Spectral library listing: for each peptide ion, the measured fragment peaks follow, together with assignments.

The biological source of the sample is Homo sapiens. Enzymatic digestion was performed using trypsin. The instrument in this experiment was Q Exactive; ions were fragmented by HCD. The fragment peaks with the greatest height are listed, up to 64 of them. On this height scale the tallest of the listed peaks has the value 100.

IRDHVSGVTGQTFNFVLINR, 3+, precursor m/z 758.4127
110.071	20	immonium H
120.081	95	immonium F
129.102	76	GV-CO internal
130.086	14	?
136.076	55	?
143.118	28	?
147.113	20	?
157.097	40	GV internal
159.078	17	TG internal
159.091	15	?
175.119	49	y1
183.149	20	?
185.165	17	?
186.088	14	GQ internal
201.123	22	VT internal
211.144	24	?
221.128	26	?
248.140	14	?
262.118	20	FN internal
287.134	16	TGQ internal
289.161	35	y2
299.062	31	?
354.694	15	b6²⁺
374.200	19	b7-H2O²⁺
383.202	70	b7²⁺
385.221	16	b3
402.246	37	y3
418.741	51	?
432.738	27	b8²⁺
474.257	26	b9-H2O²⁺
483.263	16	b9²⁺
515.329	84	y4
520.286	23	?
522.279	31	b4
561.298	31	?
575.801	30	b11²⁺
593.353	16	a5
614.399	68	y5
617.321	36	b12-H2O²⁺
621.348	35	b5
626.326	14	b12²⁺
646.352	18	y11-NH3²⁺
676.323	24	?
699.417	25	?
700.419	32	?
706.881	42	?
708.381	15	b6
761.469	52	y6
765.398	33	b7
830.418	15	b15²⁺
836.475	31	a8
846.432	30	?
864.479	45	b8
865.469	16	?
875.510	100	y7
965.522	17	b9
974.497	17	?
1022.568	73	y8
1123.623	57	y9
1150.599	18	b11
1233.645	14	b12-H2O
1259.635	15	?
1308.699	16	y11
1309.718	14	?
Match confidence: 0.99